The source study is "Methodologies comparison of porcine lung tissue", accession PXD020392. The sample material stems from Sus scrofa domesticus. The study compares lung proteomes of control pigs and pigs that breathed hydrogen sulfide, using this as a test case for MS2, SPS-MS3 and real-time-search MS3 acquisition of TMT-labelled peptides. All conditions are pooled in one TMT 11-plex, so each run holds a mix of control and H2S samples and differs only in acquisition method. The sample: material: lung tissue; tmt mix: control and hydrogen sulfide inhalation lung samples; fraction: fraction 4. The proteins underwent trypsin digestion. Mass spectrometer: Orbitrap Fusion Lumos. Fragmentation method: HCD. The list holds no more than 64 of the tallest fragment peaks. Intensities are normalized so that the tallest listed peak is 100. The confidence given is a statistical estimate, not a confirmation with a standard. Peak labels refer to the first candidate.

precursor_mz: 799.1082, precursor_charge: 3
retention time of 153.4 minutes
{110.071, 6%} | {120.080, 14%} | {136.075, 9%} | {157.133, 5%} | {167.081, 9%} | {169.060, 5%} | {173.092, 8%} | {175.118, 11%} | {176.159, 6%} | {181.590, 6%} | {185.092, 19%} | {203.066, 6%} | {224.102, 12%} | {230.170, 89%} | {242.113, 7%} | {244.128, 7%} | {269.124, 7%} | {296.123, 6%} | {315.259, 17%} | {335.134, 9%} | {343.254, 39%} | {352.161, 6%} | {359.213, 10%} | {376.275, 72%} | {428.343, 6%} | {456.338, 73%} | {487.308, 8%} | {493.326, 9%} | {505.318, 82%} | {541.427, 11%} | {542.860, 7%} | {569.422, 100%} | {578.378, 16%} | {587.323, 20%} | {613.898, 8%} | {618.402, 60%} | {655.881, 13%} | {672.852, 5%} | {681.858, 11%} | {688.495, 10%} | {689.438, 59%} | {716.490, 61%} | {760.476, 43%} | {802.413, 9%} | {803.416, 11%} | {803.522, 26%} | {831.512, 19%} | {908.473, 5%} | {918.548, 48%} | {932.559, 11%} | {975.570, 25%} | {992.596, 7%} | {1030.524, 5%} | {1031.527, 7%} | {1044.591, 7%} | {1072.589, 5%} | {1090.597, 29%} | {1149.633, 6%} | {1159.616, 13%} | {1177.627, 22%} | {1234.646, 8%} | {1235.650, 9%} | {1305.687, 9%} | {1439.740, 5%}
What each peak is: {"376.275": "y1 +K(+229.16)", "505.318": "y2 +E", "618.402": "y3 +I", "689.438": "y4 +A", "760.476": "y5 +A", "831.512": "y6 +A", "932.559": "y7 +T", "343.254": "b1 +(+229.16)-L", "456.338": "b2 +L", "569.422": "b3 +L", "716.490": "b4 +F", "803.522": "b5 +S", "918.548": "b6 +D", "975.570": "b7 +G", "1090.597": "b8 +N(+0.98)", "1177.627": "b9 +S", "1305.687": "b10 +Q", "487.308": "y2-H2O", "1072.589": "b8-H2O", "1159.616": "b9-H2O", "315.259": "a1", "428.343": "a2", "541.427": "a3", "688.495": "a4", "1149.633": "a9", "173.092": "int. TA", "203.066": "int. SD", "244.128": "int. TAA", "120.080": "imm(F)", "230.170": "intact tag"}
Proposed peptides:
  (+229.16)-LLLFSDGN(+0.98)SQGTTAAAIEK(+229.16) 99%
Modifications: a TMT 6/10/11-plex tag on the N-terminus, deamidation on N8 and a TMT 6/10/11-plex tag on K19; Formula: C100[13C]8H177N23[15N]2O35; Intensity explained: 77%; Bonds covered: 17 of 18; Observed mass: 2394.303 Da